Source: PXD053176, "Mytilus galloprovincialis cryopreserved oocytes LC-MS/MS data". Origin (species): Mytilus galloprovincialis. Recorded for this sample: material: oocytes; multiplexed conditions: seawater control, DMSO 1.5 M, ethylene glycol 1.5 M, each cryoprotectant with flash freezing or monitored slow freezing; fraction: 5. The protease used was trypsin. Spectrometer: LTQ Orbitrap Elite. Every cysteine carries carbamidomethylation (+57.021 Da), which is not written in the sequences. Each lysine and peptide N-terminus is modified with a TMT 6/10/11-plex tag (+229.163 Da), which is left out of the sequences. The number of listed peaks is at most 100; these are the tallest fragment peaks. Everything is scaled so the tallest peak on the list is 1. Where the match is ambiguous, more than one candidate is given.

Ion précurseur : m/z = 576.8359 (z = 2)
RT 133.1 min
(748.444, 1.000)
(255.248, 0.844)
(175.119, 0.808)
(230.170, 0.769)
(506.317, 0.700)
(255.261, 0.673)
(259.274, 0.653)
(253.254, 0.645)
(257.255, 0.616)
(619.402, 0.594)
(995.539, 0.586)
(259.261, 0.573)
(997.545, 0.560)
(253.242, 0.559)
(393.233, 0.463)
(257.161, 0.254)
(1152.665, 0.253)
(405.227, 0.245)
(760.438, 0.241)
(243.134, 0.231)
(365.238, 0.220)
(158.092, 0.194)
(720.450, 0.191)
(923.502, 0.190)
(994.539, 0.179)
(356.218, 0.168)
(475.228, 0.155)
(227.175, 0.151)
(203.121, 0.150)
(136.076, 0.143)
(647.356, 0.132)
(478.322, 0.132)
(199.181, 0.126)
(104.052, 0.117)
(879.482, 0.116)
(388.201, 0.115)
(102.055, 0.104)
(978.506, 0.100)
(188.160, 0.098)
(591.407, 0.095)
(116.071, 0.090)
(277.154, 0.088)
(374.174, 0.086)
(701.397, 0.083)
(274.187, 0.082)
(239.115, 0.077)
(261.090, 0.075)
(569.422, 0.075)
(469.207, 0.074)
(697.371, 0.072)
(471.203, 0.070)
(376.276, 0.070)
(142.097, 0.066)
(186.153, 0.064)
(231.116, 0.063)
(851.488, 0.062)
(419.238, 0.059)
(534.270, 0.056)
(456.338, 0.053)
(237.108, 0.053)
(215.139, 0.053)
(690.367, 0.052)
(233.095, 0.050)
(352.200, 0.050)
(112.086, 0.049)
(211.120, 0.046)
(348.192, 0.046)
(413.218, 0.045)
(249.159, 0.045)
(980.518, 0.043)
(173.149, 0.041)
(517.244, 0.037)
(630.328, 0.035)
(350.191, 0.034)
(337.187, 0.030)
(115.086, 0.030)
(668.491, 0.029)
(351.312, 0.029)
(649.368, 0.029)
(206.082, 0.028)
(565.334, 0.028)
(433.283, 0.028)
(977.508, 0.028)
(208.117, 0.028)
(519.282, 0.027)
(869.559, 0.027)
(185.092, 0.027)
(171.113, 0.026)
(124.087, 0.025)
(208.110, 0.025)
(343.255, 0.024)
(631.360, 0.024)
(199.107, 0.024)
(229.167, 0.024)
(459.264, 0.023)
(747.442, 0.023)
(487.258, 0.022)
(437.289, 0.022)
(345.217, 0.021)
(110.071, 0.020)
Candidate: YLLEMVR
Confidence: confident
Alternative assignments: -
Modifications: only the fixed ones
Molecular formula: C50[13C]4H90N11[15N]O13S
Calculated monoisotopic mass: 1151.6576 Da
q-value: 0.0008
Peak annotations: imm E = 102.06 | imm M = 104.05 | imm R-NH3 = 112.09 | imm Y = 136.08 | y1-NH3 = 158.09 | y1 = 175.12 | tag ion = 230.17 | y2-NH3 = 257.16 | y2 = 274.19 | int LLE = 356.22 | a1 = 365.24 | int LEM = 374.17 | y3-NH3 = 388.20 | b1 = 393.23 | y3 = 405.23 | a2 = 478.32 | int LLEM = 487.26 | b2 = 506.32 | y4-NH3 = 517.24 | y4 = 534.27 | a3 = 591.41 | b3 = 619.40 | y5-NH3 = 630.33 | y5 = 647.36 | a4 = 720.45 | b4 = 748.44 | y6 = 760.44 | a5 = 851.49 | b5 = 879.48 | precursor = 1152.67